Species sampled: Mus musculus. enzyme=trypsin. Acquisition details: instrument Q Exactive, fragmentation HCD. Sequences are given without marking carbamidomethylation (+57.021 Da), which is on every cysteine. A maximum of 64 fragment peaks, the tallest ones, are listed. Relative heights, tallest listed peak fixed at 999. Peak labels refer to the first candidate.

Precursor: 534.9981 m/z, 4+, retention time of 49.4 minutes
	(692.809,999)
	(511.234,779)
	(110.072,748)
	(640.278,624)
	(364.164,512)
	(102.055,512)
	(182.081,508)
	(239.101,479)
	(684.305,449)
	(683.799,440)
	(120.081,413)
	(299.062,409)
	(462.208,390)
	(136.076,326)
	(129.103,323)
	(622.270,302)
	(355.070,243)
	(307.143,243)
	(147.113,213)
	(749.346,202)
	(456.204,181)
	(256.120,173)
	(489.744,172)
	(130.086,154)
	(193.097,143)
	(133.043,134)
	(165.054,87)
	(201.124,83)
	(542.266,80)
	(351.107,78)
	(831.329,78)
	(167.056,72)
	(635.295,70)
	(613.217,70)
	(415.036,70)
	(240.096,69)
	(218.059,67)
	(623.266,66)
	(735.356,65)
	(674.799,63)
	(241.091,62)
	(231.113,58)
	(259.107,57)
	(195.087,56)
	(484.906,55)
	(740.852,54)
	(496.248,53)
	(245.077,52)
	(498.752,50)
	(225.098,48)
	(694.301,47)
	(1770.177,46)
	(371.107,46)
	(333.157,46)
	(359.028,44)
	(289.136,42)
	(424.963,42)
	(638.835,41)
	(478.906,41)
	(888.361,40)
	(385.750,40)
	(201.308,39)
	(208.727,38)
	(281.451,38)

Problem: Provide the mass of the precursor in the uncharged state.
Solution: 2135.963 Da [(m/z − 1.00728) × 4].

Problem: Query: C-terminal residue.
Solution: The residue is lysine (K).

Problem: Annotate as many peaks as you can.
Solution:
| m/z | ion |
|---|---|
| 147.113 | y(1) +K |
| 307.143 | y(2) +C |
| 364.164 | y(3) +G |
| 511.234 | y(4) +F |
| 256.120 | y(4)++ |
| 640.278 | y(5) +E |
| 496.248 | b(4) |
| 498.752 | b(8)++ |
| 542.266 | b(9)++ +S |
| 635.295 | b(11)++ +GE |
| 692.809 | b(12)++ +D |
| 462.208 | b(12)+++ |
| 749.346 | b(13)++ +I |
| 129.103 | y(1)-H2O |
| 130.086 | y(1)-NH3 |
| 622.270 | y(5)-H2O |
| 489.744 | b(8)-H2O++ |
| 683.799 | b(12)-H2O++ |
| 218.059 | internal-GC |
| 225.098 | internal-SH |
| 245.077 | internal-ED |
| 102.055 | immonium E |
| 110.072 | immonium H |
| 120.081 | immonium F |
| 133.043 | immonium C(cam) |
| 136.076 | immonium Y |
| 684.305 | b(12)-H2O++ 13C |

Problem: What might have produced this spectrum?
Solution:
1) HTEKIYSHSGEDIEFGCK (99%)

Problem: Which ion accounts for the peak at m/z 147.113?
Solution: Identity of m/z 147.113: y(1) - the last residue (K), charge 1+.

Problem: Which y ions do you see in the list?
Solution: y1, y2, y3, y4 and y5.